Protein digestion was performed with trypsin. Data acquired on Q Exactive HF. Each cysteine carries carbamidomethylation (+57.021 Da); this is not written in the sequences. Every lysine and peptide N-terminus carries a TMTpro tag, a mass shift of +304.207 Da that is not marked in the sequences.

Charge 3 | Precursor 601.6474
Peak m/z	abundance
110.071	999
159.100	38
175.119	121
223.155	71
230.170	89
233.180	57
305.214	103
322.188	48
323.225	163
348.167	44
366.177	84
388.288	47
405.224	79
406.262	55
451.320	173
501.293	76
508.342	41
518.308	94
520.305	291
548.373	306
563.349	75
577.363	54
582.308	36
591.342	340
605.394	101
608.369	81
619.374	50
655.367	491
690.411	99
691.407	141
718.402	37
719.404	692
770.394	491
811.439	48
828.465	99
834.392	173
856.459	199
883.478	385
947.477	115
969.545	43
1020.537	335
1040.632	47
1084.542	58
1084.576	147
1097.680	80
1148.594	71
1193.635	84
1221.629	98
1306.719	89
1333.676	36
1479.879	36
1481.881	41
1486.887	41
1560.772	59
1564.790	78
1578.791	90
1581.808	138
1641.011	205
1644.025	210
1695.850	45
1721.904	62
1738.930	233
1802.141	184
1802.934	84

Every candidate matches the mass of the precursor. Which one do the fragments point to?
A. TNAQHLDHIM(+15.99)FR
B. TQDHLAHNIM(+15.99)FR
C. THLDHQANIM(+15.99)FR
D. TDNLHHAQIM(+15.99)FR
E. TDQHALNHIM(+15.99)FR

It is A, TNAQHLDHIM(+15.99)FR.

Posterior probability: 99%
Fragment assignments: 110.07 immonium H; 175.12 y1; 305.21 cleaved tag; 322.19 y2; 366.18 int HLD; 405.22 y3-CH4SO; 406.26 b1; 518.31 y4-CH4SO; 520.31 b2; 563.35 a3; 582.31 y4; 591.34 b3; 655.37 y5-CH4SO; 691.41 a4; 719.40 b4; 770.39 y6-CH4SO; 828.47 a5; 834.39 y6; 856.46 b5; 883.48 y7-CH4SO; 947.48 y7; 969.55 b6; 1020.54 y8-CH4SO; 1084.54 y8; 1084.58 b7; 1148.59 y9-CH4SO; 1193.64 a8; 1221.63 b8; 1333.68 y11-CH4SO; 1802.93 precursor